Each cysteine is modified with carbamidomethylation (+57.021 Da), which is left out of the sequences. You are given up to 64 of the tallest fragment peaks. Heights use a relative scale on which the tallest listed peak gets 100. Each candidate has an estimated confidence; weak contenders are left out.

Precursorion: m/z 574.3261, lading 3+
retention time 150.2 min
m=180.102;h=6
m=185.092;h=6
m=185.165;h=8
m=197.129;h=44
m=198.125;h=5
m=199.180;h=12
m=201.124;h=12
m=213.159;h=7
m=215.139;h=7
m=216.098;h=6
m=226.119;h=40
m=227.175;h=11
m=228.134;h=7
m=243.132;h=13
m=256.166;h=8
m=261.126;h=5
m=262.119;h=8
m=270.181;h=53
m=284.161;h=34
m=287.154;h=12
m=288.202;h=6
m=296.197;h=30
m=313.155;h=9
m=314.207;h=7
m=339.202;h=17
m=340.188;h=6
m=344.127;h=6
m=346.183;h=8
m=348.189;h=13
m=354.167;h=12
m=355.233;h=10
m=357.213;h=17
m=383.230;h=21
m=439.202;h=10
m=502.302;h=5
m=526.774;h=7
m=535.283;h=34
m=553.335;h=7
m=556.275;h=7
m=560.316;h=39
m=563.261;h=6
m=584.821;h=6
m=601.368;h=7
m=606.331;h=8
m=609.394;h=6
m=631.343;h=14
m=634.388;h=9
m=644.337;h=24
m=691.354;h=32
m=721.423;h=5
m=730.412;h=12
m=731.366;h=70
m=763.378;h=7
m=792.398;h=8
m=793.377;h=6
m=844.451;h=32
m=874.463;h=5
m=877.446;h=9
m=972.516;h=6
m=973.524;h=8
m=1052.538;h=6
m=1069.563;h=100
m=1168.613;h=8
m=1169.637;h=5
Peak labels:
348.189  y_3 +SNK
287.154  y_5 2+ +PQ
644.337  y_6 +A
731.366  y_7 +S
844.451  y_8 +I
972.516  y_9 +Q
1069.563  y_10 +P
535.283  y_10 2+
584.821  y_11 2+ +V
270.181  b_2 +[+43.0058]-LL
357.213  b_3 +S
553.335  b_5 +PV
556.275  y_5-NH3
1052.538  y_10-NH3
526.774  y_10-NH3 2+
339.202  b_3-H2O
634.388  b_6-H2O
185.092  SP internal
197.129  PV internal
198.125  PQ-CO internal
201.124  LS internal
216.098  QS internal
226.119  PQ internal
284.161  SPV internal
296.197  PVV internal
383.230  SPVV internal
Assignment: [+43.0058]-LLSPVVPQISAPQSNK
Assignment confidence: near certain
Other candidates: -
Mods: carbamylation on the N-terminus
Monoisotopic mass: 1719.9519 Da
Precursor error: +2.6 ppm
Measured neutral mass: 1719.956 Da

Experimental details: Organism: Homo sapiens. Sample details: run type: fraction series; material: cell lysate tryptic digest; method: 2D SCX-RP UHPLC-MS/MS, long gradients; fraction: SCX flow-through. Proteins were cut into peptides with trypsin. Fragmentation technique: HCD.